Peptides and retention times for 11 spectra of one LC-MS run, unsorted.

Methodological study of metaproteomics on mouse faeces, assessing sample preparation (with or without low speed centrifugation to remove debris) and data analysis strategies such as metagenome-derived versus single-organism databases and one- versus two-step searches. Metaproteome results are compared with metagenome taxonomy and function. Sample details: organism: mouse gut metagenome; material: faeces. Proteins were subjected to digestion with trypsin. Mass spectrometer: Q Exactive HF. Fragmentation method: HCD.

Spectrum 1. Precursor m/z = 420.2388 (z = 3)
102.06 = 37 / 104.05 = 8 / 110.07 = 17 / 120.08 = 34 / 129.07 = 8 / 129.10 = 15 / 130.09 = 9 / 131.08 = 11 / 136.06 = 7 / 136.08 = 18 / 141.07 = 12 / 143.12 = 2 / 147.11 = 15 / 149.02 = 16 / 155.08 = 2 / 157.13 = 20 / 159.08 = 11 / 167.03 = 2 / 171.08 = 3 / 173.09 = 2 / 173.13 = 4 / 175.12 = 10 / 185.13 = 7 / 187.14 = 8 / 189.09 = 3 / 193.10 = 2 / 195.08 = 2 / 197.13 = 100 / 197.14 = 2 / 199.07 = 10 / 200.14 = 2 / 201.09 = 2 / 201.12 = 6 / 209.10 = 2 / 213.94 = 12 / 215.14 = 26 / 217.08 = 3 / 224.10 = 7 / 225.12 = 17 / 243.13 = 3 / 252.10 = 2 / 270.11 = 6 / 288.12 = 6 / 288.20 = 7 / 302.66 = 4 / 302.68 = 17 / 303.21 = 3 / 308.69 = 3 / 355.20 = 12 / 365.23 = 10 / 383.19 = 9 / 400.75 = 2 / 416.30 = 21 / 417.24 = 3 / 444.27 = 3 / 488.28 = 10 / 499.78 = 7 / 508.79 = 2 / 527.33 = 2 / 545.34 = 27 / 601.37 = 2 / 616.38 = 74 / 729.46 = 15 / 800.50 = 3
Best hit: ELESAIAELRK [0.99]
Explained peaks:
102.06,a1
129.10,y1-H2O
130.09,y1-NH3
147.11,y1
200.14,y3-NH3^2
215.14,a2
225.12,b2-H2O
243.13,b2
270.11,ESA-H2O internal
288.12,ESA internal
303.21,y2
308.69,y5^2
365.23,y6^2
400.75,y7^2
416.30,y3
444.27,y8^2
499.78,y9-H2O^2
508.79,y9^2
527.33,y4-H2O
545.34,y4
616.38,y5
729.46,y6
800.50,y7
RT (min): 45.6

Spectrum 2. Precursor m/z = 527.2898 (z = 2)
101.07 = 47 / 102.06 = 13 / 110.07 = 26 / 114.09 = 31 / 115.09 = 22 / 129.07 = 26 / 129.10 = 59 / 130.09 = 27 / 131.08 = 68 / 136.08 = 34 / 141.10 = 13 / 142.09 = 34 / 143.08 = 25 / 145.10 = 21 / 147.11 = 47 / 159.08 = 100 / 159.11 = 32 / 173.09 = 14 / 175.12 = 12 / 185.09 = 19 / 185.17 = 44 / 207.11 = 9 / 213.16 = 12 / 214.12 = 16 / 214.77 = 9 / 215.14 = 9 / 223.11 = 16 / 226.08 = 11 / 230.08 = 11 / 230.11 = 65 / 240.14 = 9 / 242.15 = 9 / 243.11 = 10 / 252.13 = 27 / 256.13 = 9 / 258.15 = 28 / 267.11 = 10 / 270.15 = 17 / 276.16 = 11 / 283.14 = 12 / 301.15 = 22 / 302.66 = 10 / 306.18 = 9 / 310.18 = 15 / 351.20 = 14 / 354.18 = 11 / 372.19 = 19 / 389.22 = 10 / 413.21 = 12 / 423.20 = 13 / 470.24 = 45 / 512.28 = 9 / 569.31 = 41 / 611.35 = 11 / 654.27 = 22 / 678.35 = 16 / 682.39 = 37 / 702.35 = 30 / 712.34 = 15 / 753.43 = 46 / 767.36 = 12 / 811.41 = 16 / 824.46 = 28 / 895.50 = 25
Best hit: SAAAALVGHEK [0.99]
Explained peaks:
102.06,imm(E)
110.07,imm(H)
115.09,AA-CO internal
129.10,y1-H2O
130.09,y1-NH3
131.08,a2
143.08,AA internal
147.11,y1
159.08,b2
185.17,LV-CO internal
213.16,LV internal
214.12,AAA internal
230.11,b3
258.15,y2-H2O
267.11,HE internal
276.16,y2
283.14,b4-H2O
301.15,b4
354.18,b5-H2O
372.19,b5
413.21,y3
423.20,VGHE internal
470.24,y4
569.31,y5
682.39,y6
753.43,y7
824.46,y8
895.50,y9
RT (min): 12.9

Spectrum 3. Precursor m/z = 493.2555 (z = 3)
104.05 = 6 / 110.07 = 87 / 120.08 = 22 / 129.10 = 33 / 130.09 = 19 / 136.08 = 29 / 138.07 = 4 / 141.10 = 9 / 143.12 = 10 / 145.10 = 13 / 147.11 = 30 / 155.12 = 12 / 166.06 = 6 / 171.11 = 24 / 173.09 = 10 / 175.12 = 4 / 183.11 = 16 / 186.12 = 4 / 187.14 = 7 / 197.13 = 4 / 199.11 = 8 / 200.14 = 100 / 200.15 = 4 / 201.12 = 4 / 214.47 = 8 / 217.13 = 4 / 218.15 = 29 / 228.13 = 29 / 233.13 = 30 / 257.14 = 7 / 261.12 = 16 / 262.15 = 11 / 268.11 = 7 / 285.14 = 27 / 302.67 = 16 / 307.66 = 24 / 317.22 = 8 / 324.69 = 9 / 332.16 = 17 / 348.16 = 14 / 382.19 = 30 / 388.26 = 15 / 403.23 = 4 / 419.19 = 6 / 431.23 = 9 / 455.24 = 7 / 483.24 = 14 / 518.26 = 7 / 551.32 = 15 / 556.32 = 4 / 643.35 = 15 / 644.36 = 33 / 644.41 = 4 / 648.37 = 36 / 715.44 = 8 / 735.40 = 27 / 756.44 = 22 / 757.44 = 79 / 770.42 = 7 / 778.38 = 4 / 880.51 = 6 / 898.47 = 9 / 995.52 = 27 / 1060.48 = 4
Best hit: TPFHPYSPYAVAK [0.99]
Explained peaks:
110.07,imm(H)
120.08,imm(F)
129.10,y1-H2O
130.09,y1-NH3
136.08,imm(Y)
147.11,y1
171.11,a2
199.11,b2
200.14,y2-H2O
201.12,y2-NH3
218.15,y2
317.22,y3
324.69,y6^2
332.16,PYA internal
348.16,PYS internal
382.19,PFH internal
388.26,y4
419.19,SPYA internal
431.23,PYAV internal
455.24,a4
483.24,b4
551.32,y5
648.37,y6
735.40,y7
898.47,y8
995.52,y9
RT (min): 40.9

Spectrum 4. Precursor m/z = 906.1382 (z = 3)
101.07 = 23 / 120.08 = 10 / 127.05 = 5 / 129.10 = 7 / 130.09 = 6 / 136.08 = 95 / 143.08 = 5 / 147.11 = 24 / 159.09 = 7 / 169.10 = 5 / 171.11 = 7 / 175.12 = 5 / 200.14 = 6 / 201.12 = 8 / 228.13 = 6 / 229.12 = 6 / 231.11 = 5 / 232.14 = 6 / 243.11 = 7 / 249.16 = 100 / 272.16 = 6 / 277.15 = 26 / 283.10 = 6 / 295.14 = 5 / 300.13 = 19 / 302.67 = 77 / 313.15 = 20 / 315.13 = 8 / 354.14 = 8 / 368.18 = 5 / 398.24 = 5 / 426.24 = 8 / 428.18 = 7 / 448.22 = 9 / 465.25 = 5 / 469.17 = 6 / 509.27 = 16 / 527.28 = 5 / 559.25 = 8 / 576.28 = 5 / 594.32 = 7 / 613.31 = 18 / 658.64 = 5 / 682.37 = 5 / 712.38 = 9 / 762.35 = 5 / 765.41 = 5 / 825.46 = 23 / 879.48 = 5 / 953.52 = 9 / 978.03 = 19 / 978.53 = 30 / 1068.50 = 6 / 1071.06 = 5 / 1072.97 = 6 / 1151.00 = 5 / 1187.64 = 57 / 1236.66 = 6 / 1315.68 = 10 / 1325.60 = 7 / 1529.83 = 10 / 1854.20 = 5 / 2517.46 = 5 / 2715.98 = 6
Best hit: YIGNQADPTNITIQPHQLVSFFGR [0.99]
Explained peaks:
101.07,imm(Q)
120.08,imm(F)
136.08,imm(Y)
171.11,IG internal
175.12,y1
200.14,NI-CO internal
228.13,NI internal
232.14,y2
243.11,NQ internal
249.16,a2
277.15,b2
295.14,PTN-H2O internal
300.13,GNQ internal
313.15,PTN internal
315.13,QAD internal
426.24,PTNI internal
428.18,DPTN internal
448.22,b4
527.28,PTNIT internal
559.25,b5-NH3
576.28,b5
594.32,y10^2
613.31,y5
712.38,y6
762.35,b7
765.41,y13^2
825.46,y7
953.52,y8
978.03,y17^2
978.53,y17^2 13C
1071.06,y19^2
1187.64,y10
1315.68,y11
1529.83,y13
RT (min): 107.3

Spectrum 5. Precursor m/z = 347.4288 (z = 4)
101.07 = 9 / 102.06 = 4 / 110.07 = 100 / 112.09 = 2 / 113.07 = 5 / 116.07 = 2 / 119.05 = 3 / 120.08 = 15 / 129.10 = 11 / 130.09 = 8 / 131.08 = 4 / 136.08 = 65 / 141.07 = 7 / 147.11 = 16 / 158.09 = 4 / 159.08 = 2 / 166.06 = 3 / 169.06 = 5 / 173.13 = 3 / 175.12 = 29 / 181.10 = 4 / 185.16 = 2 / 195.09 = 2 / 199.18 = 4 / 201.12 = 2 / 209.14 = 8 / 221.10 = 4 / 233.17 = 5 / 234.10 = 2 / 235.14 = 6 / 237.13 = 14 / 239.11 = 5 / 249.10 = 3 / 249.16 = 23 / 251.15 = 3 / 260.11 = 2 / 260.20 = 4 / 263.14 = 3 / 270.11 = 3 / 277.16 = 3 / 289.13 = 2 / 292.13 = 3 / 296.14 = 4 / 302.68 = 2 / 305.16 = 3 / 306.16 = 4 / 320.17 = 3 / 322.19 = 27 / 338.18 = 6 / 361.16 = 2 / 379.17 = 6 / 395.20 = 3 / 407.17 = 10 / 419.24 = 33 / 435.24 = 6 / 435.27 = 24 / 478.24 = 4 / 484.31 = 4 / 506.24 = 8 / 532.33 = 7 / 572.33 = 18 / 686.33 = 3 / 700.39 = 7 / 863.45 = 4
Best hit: EGTHVYQHLFR [0.99]
Explained peaks:
101.07,imm(Q)
102.06,a1
110.07,imm(H)
112.09,imm(R-NH3)
120.08,imm(F)
136.08,imm(Y)
158.09,y1-NH3
159.08,a2
169.06,b2-H2O
175.12,y1
209.14,HV-CO internal
221.10,TH-H2O internal
235.14,VY-CO internal
237.13,HV internal
239.11,TH internal
251.15,HL internal
263.14,VY internal
270.11,b3-H2O
292.13,YQ internal
296.14,GTH internal
305.16,y2-NH3
320.17,THV-H2O internal
322.19,y2
338.18,THV internal
395.20,GTHV internal
407.17,b4-H2O
435.27,y3
506.24,b5-H2O
572.33,y4
700.39,y5
863.45,y6
RT (min): 26.5

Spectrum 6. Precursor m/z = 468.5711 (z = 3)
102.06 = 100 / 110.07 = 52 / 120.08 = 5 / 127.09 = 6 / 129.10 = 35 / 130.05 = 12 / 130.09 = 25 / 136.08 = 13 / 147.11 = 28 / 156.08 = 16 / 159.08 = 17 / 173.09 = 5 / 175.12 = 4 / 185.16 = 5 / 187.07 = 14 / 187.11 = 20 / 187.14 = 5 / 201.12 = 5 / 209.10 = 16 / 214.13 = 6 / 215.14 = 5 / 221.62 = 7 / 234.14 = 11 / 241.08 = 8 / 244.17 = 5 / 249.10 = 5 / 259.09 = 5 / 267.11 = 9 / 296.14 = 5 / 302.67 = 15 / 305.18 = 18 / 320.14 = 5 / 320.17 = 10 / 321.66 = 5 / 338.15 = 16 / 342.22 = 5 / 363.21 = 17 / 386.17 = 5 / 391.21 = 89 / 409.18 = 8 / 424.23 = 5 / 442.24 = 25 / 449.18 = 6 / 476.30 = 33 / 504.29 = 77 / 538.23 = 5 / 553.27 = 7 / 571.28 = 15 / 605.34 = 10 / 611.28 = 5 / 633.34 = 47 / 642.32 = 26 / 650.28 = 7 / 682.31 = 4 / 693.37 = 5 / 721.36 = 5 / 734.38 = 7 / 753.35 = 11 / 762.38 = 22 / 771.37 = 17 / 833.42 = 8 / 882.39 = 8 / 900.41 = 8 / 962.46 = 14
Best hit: RYAIEEAEHASK [0.99]
Explained peaks:
102.06,imm(E)
110.07,imm(H)
129.10,y1-H2O
130.09,y1-NH3
136.08,imm(Y)
147.11,y1
159.08,AS internal
209.10,HA internal
221.62,y4^2
234.14,y2
241.08,EE-H2O internal
249.10,EH-H2O internal
259.09,EE internal
267.11,EH internal
296.14,HAS internal
305.18,y3
320.14,AEH-H2O internal
320.17,b2
321.66,y6^2
338.15,AEH internal
363.21,a3
391.21,b3
409.18,AEHA internal
424.23,y4-H2O
442.24,y4
476.30,a4
504.29,b4
553.27,y5-H2O
571.28,y5
605.34,a5
633.34,b5
642.32,y6
734.38,a6
753.35,y7-H2O
762.38,b6
771.37,y7
833.42,b7
882.39,y8-H2O
900.41,y8
962.46,b8
RT (min): 12.8

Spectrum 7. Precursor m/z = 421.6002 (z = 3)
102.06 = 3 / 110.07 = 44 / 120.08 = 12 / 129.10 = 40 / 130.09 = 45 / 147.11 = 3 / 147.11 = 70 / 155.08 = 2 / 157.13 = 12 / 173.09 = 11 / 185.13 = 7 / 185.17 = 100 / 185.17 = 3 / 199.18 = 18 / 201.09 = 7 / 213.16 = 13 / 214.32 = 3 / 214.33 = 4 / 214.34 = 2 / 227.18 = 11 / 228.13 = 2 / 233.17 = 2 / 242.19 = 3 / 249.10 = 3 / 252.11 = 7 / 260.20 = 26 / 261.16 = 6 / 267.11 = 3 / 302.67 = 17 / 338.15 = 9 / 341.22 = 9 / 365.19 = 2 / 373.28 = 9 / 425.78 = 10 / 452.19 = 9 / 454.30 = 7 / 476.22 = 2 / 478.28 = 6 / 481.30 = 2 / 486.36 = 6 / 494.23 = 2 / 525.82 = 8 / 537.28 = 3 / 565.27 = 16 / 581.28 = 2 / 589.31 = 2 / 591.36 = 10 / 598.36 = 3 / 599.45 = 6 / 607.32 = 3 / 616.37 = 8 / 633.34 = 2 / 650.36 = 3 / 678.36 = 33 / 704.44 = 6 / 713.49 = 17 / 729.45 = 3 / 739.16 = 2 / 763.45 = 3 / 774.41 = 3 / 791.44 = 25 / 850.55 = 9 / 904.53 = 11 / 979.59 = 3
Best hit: VIAEHNLLLIK [0.99]
Explained peaks:
102.06,imm(E)
110.07,imm(H)
129.10,y1-H2O
130.09,y1-NH3
147.11,y1
157.13,IA-CO internal
173.09,AE-CO internal
185.13,IA internal
185.17,a2
199.18,LL-CO internal
201.09,AE internal
213.16,b2
227.18,LL internal
228.13,NL internal
242.19,y2-H2O
249.10,EH-H2O internal
252.11,HN internal
260.20,y2
267.11,EH internal
338.15,AEH internal
341.22,NLL internal
365.19,HNL internal
373.28,y3
425.78,y7^2
452.19,AEHN internal
454.30,NLLL internal
478.28,HNLL internal
481.30,y8-H2O^2
486.36,y4
494.23,EHNL internal
525.82,y9^2
599.45,y5
713.49,y6
850.55,y7
979.59,y8
RT (min): 56.2

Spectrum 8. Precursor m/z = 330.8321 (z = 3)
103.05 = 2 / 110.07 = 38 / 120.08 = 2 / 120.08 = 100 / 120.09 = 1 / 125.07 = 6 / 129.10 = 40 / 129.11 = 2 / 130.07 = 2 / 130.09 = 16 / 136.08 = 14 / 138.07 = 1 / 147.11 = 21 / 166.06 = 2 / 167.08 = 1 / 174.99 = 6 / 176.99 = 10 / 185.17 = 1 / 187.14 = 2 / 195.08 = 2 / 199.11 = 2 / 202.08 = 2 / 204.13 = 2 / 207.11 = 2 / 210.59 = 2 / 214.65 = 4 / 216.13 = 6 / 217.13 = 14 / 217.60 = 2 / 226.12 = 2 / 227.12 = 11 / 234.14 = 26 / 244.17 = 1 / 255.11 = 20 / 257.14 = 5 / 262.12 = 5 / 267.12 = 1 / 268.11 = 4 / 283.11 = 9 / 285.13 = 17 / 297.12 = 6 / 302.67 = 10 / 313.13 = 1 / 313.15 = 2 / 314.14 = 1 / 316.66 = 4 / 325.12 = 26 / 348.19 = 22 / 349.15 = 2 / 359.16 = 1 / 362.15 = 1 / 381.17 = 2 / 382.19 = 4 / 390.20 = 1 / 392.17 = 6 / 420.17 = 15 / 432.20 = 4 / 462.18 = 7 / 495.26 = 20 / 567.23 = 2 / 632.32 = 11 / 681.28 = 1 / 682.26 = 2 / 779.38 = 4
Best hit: NPFHFNSK [0.99]
Explained peaks:
110.07,imm(H)
120.08,imm(F)
129.10,y1-H2O
130.09,y1-NH3
147.11,y1
195.08,b2-NH3
202.08,NS internal
216.13,y2-H2O
234.14,y2
257.14,FH-CO internal
262.12,FN internal
285.13,FH internal
313.15,b5-H2O^2
316.66,y5^2
348.19,y3
349.15,FNS internal
382.19,PFH internal
390.20,y6^2
432.20,FHF internal
495.26,y4
632.32,y5
779.38,y6
RT (min): 20.9

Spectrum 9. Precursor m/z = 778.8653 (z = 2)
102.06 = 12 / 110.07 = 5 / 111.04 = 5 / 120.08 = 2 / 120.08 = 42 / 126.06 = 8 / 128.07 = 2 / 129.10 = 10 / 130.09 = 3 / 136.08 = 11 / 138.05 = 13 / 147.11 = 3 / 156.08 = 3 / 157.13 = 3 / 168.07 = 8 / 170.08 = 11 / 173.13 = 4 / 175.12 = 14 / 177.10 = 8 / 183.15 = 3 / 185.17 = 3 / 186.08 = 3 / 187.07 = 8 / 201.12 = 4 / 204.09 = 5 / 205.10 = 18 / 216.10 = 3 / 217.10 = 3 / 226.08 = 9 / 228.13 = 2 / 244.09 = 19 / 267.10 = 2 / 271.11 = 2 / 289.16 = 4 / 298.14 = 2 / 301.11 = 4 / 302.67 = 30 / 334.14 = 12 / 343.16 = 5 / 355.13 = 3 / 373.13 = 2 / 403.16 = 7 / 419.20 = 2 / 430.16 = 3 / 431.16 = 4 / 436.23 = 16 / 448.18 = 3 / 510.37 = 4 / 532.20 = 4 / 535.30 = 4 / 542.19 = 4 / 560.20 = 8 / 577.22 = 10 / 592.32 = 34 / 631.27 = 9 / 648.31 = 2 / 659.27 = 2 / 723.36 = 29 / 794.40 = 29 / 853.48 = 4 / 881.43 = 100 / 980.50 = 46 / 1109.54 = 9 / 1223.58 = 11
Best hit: FGENEVSAMGVFNR [0.99]
Explained peaks:
102.06,imm(E)
120.08,imm(F)
175.12,y1
177.10,a2
187.07,GE internal
205.10,b2
216.10,EN-CO internal
226.08,EN-H2O internal
244.09,EN internal
289.16,y2
301.11,GEN internal
334.14,b3
343.16,NEV internal
355.13,ENE-H2O internal
373.13,ENE internal
419.20,y3-NH3
430.16,GENE internal
431.16,b4-NH3
436.23,y3
448.18,b4
535.30,y4
560.20,b5-NH3
577.22,b5
592.32,y5
659.27,b6-NH3
723.36,y6
794.40,y7
881.43,y8
980.50,y9
1109.54,y10
1223.58,y11
RT (min): 74.8

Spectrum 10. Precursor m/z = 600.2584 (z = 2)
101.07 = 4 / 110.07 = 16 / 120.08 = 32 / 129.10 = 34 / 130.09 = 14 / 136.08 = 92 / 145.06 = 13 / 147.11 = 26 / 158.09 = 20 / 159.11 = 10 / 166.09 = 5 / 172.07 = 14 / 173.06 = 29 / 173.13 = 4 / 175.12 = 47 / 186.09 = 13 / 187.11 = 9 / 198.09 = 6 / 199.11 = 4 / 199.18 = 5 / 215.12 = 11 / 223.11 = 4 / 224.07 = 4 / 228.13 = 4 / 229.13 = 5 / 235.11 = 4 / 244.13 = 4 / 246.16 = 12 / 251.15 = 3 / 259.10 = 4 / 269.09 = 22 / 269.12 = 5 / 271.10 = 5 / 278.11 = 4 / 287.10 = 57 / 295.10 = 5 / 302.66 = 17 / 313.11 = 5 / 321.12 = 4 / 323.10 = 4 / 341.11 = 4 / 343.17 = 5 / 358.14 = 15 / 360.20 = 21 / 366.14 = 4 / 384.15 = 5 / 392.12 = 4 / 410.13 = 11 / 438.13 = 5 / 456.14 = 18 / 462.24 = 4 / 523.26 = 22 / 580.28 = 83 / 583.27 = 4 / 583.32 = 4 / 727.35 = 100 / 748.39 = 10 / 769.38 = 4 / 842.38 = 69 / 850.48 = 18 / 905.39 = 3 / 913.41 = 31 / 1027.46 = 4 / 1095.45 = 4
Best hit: DGNADFGYNAR [0.99]
Explained peaks:
120.08,imm(F)
136.08,imm(Y)
145.06,a2
158.09,y1-NH3
172.07,GN internal
173.06,b2
175.12,y1
186.09,NA internal
229.13,y2-NH3
246.16,y2
259.10,a3
269.09,b3-H2O
278.11,YN internal
287.10,b3
341.11,b4-NH3
343.17,y3-NH3
358.14,b4
360.20,y3
456.14,b5-NH3
523.26,y4
580.28,y5
727.35,y6
842.38,y7
913.41,y8
1027.46,y9
RT (min): 23.5

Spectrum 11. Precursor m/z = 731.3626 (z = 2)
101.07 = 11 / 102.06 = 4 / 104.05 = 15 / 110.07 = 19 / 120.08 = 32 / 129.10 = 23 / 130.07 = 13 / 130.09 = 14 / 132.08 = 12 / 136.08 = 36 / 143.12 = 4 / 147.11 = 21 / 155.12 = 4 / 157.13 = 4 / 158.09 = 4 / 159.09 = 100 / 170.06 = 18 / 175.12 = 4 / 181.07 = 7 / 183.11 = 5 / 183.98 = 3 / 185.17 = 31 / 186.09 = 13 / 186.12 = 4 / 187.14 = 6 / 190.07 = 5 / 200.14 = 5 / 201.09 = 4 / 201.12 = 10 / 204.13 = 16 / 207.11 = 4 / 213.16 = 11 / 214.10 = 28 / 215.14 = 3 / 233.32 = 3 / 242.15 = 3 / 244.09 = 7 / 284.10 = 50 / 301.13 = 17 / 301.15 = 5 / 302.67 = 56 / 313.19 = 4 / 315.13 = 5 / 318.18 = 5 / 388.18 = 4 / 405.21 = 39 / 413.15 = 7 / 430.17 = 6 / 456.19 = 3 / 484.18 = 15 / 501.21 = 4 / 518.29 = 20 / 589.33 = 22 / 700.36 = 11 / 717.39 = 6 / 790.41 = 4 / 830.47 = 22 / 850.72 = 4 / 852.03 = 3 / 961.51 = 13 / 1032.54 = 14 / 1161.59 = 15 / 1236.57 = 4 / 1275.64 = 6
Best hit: WNEAMLQAISNGK [0.99]
Explained peaks:
101.07,imm(Q)
102.06,imm(E)
104.05,imm(M)
129.10,y1-H2O
130.09,y1-NH3
147.11,y1
159.09,imm(W)
183.11,IS-H2O internal
186.12,y2-H2O
201.09,EA internal
201.12,IS internal
204.13,y2
242.15,LQ internal
244.09,NE internal
284.10,b2-NH3
301.13,b2
301.15,y3-NH3
313.19,LQA internal
315.13,NEA internal
318.18,y3
388.18,y4-NH3
405.21,y4
413.15,b3-NH3
430.17,b3
484.18,b4-NH3
501.21,b4
518.29,y5
589.33,y6
700.36,y7-NH3
717.39,y7
830.47,y8
961.51,y9
1032.54,y10
1161.59,y11
1275.64,y12
RT (min): 75.5